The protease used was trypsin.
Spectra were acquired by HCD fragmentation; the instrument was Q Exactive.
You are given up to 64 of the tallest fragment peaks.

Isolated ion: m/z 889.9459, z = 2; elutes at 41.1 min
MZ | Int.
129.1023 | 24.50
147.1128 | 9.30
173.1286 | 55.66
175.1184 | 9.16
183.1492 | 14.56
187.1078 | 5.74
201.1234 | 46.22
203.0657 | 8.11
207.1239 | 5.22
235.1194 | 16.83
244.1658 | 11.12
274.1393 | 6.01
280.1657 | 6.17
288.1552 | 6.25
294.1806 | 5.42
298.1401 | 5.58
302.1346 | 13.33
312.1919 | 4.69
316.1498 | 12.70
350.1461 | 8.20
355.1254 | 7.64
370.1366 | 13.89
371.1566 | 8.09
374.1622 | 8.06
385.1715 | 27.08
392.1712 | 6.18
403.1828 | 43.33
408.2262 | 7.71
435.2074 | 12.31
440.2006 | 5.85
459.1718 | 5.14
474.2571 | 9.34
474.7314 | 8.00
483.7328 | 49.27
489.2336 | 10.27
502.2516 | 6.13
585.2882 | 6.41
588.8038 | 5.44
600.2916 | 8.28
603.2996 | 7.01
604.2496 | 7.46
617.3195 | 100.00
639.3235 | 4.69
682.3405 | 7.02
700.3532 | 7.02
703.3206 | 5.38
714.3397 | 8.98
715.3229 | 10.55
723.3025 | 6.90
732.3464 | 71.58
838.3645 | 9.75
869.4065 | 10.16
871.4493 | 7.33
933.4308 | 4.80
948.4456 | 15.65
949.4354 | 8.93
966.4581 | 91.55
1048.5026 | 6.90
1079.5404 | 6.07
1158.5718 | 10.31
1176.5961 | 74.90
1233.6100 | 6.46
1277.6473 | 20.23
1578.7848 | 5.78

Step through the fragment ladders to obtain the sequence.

The precursor appears at m/z 889.9459 with charge 2+; its neutral mass is 1777.877 Da.

y series, C-terminal end first, starting from the mass of water plus a proton (19.018):
y1 147.1128: +128.0950 = K
y2 244.1658: +97.0530 = P
y(n) 617.3195: +373.1537 = a gap that this step does not resolve
y(n) 732.3464: +115.0269 = maybe D
y(n) 869.4065: +137.0601 = H
y(n) 966.4581: +97.0516 = P
y(n) 1079.5404: +113.0823 = L/I
y(n) 1176.5961: +97.0557 = P
y(n) 1277.6473: +101.0512 = T
y(n) 1578.7848: +301.1375 = a gap that this step does not resolve
Subtract the last y ion from the whole peptide (MH+): 200.10 = a gap that fits L/I + S, or T + V (order open)

Here is the b series, read from the N-terminus and starting from a proton (1.007):
b2 201.1234: +200.1161 = a gap that fits L/I + S, or T + V (order open)
b3 288.1552: +87.0318 = S
b4 403.1828: +115.0276 = D
b5 502.2516: +99.0688 = V
b6 603.2996: +101.0480 = T
b7 700.3532: +97.0536 = P

Partial sequence: <gap 200.1161>SDVTPLPH<gap 115.0269><gap 373.1537>PK. Each L may be isoleucine.

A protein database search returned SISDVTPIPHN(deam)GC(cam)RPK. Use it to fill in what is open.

200.1161 = SI (calculated 200.116)
115.0269 = N(deam) (calculated 115.027)
373.1537 = GC(cam)R (calculated 373.153)
Peptide mass: 1777.878 Da (calculated).

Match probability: 99%
Fragment matches:
- y1, 147.1128
- y2, 244.1658
- y5, 617.3195
- y6, 732.3464
- y7, 869.4065
- y8, 966.4581
- y8(2+), 483.7328
- y9, 1079.5404
- y10, 1176.5961
- y10(2+), 588.8038
- y11, 1277.6473
- y11(2+), 639.3235
- y14, 1578.7848
- b2, 201.1234
- b3, 288.1552
- b4, 403.1828
- b5, 502.2516
- b6, 603.2996
- b7, 700.3532
- y1-H2O, 129.1023
- y5-NH3, 600.2916
- y6-NH3, 715.3229
- y8-NH3, 949.4354
- b4-H2O, 385.1715
- b6-H2O, 585.2882
- b7-H2O, 682.3405
- a2, 173.1286
- a5, 474.2571
- int(SD), 203.0657
- int(PH-CO), 207.1239
- int(PH), 235.1194
- int(TPI-H2O), 294.1806
- int(ISD-H2O), 298.1401
- int(SDV), 302.1346
- int(TPI), 312.1919
- int(ISD), 316.1498
- int(PHN(deam)), 350.1461
- int(GC(cam)R), 374.1622
- int(PHN(deam)GC(cam)R), 723.3025